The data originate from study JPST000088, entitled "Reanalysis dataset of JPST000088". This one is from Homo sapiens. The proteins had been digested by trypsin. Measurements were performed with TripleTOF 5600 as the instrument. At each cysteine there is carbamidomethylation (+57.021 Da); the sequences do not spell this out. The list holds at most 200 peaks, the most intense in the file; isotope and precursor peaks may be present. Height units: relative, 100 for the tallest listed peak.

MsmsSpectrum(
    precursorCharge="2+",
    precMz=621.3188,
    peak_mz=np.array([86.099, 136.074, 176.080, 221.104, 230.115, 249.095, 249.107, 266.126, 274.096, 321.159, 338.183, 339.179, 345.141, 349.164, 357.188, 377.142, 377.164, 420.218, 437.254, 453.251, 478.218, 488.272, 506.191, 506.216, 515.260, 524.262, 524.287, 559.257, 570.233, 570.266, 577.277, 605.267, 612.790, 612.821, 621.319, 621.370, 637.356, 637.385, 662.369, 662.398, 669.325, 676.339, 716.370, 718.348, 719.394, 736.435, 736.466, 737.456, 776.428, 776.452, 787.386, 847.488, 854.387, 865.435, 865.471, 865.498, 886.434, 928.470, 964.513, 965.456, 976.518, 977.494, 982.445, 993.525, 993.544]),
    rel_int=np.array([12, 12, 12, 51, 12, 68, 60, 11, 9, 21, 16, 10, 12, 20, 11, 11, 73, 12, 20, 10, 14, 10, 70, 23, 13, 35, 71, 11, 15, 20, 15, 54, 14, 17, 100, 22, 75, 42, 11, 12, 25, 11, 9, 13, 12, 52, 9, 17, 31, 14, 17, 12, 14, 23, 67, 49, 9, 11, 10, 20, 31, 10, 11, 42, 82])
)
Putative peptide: (pyro)-QHQEVISVYR
Confidence in the match: near certain
Mods: cyclisation to pyroglutamate on the N-terminus
Elemental formula: C55H84N16O17
Calculated mass: 1240.6200 Da
Share of listed intensity explained: 57%
Backbone bonds with an ion: 7 of 9
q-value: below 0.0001
Protein match: Ankycorbin (RAI14, Q9P0K7)
Protein's organism: Homo sapiens
Observed mass: 1240.623 Da
Labelled peaks: Imm-L/I at 86.099; Imm-Y at 136.074; a2 at 221.104; b2 at 249.095; internal HQ at 266.126; y2-NH3 at 321.159; y2 at 338.183; a3 at 349.164; b3 at 377.164; y3-NH3 at 420.218; y3 at 437.254; y8-H2O^2 at 488.272; b4 at 506.191; y4 at 524.287; b5 at 605.267; parent^2 at 621.319; y5 at 637.356; b6 at 718.348; y6-NH3 at 719.394; y6 at 736.435; b7-H2O at 787.386; y7 at 865.471; b8-H2O at 886.434; y8-NH3 at 976.518; y8 at 993.544